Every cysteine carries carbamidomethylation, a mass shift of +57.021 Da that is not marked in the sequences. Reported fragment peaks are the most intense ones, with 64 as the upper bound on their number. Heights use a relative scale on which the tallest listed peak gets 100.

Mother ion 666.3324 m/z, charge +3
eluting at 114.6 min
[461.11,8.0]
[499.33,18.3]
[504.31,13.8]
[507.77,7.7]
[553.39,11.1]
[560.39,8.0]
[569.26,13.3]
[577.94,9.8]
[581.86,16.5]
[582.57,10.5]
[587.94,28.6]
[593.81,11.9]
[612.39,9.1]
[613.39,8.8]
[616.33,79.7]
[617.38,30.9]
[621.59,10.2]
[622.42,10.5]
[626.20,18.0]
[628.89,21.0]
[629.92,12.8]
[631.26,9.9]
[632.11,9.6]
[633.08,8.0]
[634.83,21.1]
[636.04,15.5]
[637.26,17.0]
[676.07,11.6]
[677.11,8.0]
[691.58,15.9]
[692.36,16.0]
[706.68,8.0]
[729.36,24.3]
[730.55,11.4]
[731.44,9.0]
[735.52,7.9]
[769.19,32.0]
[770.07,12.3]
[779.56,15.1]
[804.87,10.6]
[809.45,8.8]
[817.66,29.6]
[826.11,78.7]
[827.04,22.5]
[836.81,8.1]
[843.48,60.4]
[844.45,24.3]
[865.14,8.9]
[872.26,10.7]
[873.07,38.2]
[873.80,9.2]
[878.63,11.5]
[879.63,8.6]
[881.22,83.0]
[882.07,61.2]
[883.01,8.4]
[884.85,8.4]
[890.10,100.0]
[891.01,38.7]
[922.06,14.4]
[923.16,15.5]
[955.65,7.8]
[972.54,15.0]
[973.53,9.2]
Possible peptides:
1. SMQNWHQLENLSNFIK[Label:13C(6)15N(2)] [0.99]
Molecular formula: C82[13C]6H133N23[15N]2O26S; Calculated mass: 1995.9716 Da; Precursor mass error: +1.9 ppm; Intensity explained: 43%; Protein's organism: Homo sapiens; Measured neutral mass: 1995.975 Da; Stretches of unproven order: H6-L8, S12-I15
Marked peaks:
m/z 616.33: y5
m/z 729.36: y6
m/z 843.48: y7
m/z 972.54: y8
m/z 676.07: y11 2+
m/z 769.19: y12 2+
m/z 826.11: y13 2+
m/z 890.10: y14 2+
m/z 955.65: y15 2+
m/z 461.11: b4
m/z 577.94: b9 2+
m/z 634.83: b10 2+
m/z 691.58: b11 2+
m/z 922.06: b15 2+
m/z 617.38: y5 isotope
m/z 730.55: y6 isotope
m/z 844.45: y7 isotope
m/z 973.53: y8 isotope

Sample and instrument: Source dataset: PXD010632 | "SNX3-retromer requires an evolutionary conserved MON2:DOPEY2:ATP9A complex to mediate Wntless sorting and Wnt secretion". The sample is from Homo sapiens. Sample details: strain: RPE-1; material: cell lysate; extract: GFP nanotrap immunoprecipitation; silac channels: GFP (light), GFP-SNX3 (medium), GFP-SNX12 (heavy). Proteins were cut into peptides with trypsin. Recorded with CID fragmentation (instrument: LTQ Orbitrap Velos). Fragment m/z values are accurate only to about 0.5.